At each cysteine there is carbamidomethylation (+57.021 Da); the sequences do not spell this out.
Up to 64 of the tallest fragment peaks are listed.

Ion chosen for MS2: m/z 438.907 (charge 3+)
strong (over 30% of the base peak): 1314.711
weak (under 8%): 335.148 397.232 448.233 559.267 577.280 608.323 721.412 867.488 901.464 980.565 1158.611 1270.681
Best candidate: TRRPNIELCR (high)
PTMs: only the fixed ones
Formula: C53H95N21O16S
Theoretical neutral mass: 1313.6986 Da
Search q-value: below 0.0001
Order taken from the database: T1-R3, P4-I6, C9-R10
Peak labels:
1314.711,precursor
577.280,y4
608.323,b5-17
448.233,y3
867.488,b7
559.267,y4-18
397.232,b3-17
335.148,y2
901.464,y7
721.412,b6-17
980.565,b8

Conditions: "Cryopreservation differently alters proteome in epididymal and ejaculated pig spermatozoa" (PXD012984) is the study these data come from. Source organism: Sus scrofa domesticus. Sample conditions: material: spermatozoa. Enzyme used for proteolysis: trypsin. Acquisition instrument: TripleTOF 5600.